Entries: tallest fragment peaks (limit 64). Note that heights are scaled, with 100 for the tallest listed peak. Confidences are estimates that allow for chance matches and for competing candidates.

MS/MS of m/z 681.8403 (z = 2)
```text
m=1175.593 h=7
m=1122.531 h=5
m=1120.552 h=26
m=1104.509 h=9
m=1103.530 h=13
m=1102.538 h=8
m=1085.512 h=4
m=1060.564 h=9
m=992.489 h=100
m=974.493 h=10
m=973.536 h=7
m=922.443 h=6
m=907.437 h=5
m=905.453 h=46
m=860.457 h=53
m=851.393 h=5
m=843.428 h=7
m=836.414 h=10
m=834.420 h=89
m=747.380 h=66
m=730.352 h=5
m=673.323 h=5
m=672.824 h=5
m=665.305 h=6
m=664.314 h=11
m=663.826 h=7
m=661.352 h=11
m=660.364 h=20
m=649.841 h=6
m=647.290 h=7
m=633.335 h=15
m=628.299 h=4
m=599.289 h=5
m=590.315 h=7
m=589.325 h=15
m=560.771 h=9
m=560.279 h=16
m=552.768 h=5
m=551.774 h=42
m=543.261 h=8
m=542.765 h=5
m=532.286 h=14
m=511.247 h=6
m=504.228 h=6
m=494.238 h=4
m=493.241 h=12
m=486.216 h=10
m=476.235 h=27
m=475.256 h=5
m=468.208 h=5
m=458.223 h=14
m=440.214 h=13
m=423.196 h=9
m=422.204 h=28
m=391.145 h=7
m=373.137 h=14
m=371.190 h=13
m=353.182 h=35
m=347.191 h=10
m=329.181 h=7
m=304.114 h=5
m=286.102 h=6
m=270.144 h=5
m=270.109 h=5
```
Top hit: ELQSASSAIEEAK, 99%
Chemical formula: C56H95N15O24
Calculated mass: 1361.6674 Da
Error: -1.0 ppm
Bond coverage: 9 of 12
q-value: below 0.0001
From protein: Conserved domain protein (MXAN_6050, Q1CZI8)
Observed mass: 1361.666 Da
Residues the ladder does not order: E1-L2, E11-K13
Peak labels:
m/z 329.181: y3-H2O
m/z 347.191: y3
m/z 353.182: b3-H2O
m/z 371.190: b3
m/z 440.214: b4-H2O
m/z 458.223: b4
m/z 476.235: y4
m/z 511.247: b5-H2O
m/z 551.774: y11-H2O(2+)
m/z 560.771: y11(2+)
m/z 589.325: y5
m/z 660.364: y6
m/z 672.824: prec-H2O(2+)
m/z 673.323: prec-NH3(2+)
m/z 730.352: y7-NH3
m/z 747.380: y7
m/z 834.420: y8
m/z 905.453: y9
m/z 974.493: y10-H2O
m/z 992.489: y10
m/z 1102.538: y11-H2O
m/z 1103.530: y11-NH3
m/z 1120.552: y11

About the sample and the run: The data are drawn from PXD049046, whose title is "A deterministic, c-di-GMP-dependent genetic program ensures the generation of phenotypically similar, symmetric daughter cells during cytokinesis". Species sampled: Myxococcus xanthus. Sample conditions: material: cells; treatment: biotin 100 µM and cephalexin 35 µg/ml; time: 4 h; medium: 1% CTT liquid medium; extract: streptavidin enrichment of biotinylated proteins, on-bead tryptic digest. The digestion used trypsin. For these measurements the instrument was Orbitrap Exploris 480 and fragmentation was done by HCD.